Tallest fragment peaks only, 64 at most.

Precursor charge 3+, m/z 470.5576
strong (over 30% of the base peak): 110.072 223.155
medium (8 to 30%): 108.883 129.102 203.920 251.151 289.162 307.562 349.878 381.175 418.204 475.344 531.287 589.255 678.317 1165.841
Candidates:
1. HLSEM(+15.99)QHLENR, 0.90
Mods: oxidation on M5 | Elemental formula: C57H92N20O20S | Calculated mass: 1408.6517 Da | Species: Leishmania tarentolae
Fragment assignments: 110.072: H immonium, 223.155: a2, 251.151: b2, 289.162: y2, 418.204: y3, 531.287: y4, 678.317: b6-CH4SO

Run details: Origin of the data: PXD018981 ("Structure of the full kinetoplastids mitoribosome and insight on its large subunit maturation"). The study's record names Leishmania tarentolae and Trypanosoma cruzi cruzi. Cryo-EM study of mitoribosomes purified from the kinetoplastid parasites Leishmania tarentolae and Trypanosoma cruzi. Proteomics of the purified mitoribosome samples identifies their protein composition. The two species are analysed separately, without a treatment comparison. The peptides result from digestion with trypsin. Acquired on Q Exactive.